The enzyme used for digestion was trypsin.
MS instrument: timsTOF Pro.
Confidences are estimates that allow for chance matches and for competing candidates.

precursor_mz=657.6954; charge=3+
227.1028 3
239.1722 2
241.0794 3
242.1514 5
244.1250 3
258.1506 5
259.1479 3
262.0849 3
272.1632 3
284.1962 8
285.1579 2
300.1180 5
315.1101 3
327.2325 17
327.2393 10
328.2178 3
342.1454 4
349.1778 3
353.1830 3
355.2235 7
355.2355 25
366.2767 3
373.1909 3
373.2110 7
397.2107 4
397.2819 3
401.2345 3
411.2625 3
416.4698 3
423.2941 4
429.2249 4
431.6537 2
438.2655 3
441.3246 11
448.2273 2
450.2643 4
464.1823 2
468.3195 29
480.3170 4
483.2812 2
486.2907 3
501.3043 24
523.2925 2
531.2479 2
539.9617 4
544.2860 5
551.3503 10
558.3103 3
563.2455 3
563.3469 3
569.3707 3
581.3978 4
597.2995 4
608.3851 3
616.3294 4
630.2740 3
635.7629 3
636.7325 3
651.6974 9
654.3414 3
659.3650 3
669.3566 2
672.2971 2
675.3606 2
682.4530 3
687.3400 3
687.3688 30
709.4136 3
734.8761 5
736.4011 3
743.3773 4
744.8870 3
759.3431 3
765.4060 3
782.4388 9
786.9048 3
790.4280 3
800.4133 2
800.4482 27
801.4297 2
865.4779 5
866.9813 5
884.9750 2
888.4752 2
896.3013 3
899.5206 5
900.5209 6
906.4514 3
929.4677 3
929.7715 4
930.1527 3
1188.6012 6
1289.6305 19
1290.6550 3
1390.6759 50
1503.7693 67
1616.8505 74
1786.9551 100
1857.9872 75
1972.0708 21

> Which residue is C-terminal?
Lysine [K].

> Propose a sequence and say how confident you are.
1. IAGLLLTTEC[+57.0215]VIADKPEK, probability 0.99

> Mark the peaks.
373.2110: y3 | 501.3043: y4 | 616.3294: y5 | 687.3688: y6 | 800.4482: y7 | 899.5206: y8 | 450.2643: y8^2 | 1188.6012: y10 | 1289.6305: y11 | 1390.6759: y12 | 1503.7693: y13 | 1616.8505: y14 | 865.4779: y15^2 | 1786.9551: y16 | 1857.9872: y17 | 242.1514: b3 | 355.2355: b4 | 468.3195: b5 | 581.3978: b6 | 682.4530: b7 | 669.3566: y6-H2O | 782.4388: y7-H2O | 687.3400: y12-NH3^2 | 743.3773: y13-H2O^2 | 800.4133: y14-NH3^2 | 884.9750: y16-H2O^2 | 327.2393: a4 | 651.6974: precursor-H2O^3 | 227.1028: PE internal | 284.1962: GLL internal | 373.1909: C[+57.0215]VI internal | 397.2819: GLLL internal

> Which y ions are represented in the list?
y3, y4, y5, y6, y7, y8, y10, y11, y12, y13, y14, y15, y16 and y17.